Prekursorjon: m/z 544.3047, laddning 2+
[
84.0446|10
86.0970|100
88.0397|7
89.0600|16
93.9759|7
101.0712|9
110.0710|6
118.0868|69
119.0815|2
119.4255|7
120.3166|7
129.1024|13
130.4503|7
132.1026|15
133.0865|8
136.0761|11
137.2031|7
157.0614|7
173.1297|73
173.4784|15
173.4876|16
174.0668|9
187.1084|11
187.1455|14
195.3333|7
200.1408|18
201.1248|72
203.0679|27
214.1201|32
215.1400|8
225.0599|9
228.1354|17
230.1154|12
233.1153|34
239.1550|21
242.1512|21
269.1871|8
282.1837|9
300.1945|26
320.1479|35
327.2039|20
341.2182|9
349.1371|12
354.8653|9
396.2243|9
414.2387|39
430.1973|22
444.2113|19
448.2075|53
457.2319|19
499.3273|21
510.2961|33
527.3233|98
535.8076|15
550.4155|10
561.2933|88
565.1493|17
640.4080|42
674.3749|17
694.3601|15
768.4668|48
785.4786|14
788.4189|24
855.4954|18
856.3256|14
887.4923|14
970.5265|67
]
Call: SLVNILQSDV [near certain]
PTMs: none
Theoretical neutral mass: 1086.5921 Da
Mass error: +2.5 ppm
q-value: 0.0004
Ions assigned:
ion	m/z
y1	118.0868
y2	233.1153
y3	320.1479
y4	448.2075
y5	561.2933
y6	674.3749
y7	788.4189
y8	887.4923
b2	201.1248
b3	300.1945
b4	414.2387
b5	527.3233
b6	640.4080
b7	768.4668
b8	855.4954
b9	970.5265
y4-18	430.1973
b3-18	282.1837
b4-18	396.2243
b5-17	510.2961
a2	173.1297
a5	499.3273
NI-28 internal	200.1408
SD internal	203.0679
VN internal	214.1201
NI internal	228.1354
LQ internal	242.1512
LVN internal	327.2039
NIL internal	341.2182
LQSD internal	444.2113
Imm-Q-17	84.0446
Imm-L/I	86.0970
Imm-D	88.0397
Imm-Q	101.0712

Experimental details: Biological source: Homo sapiens. Experimental condition: run type: fraction series; strain: SK-N-MC expressing HLA-A*02:01; material: cells; health: Ewing sarcoma; treatment: untreated; extract: HLA class I peptides (bb7.2 immunoprecipitation); fraction: 2. The peptides were not produced by a protease digestion step. Instrument: Orbitrap Fusion.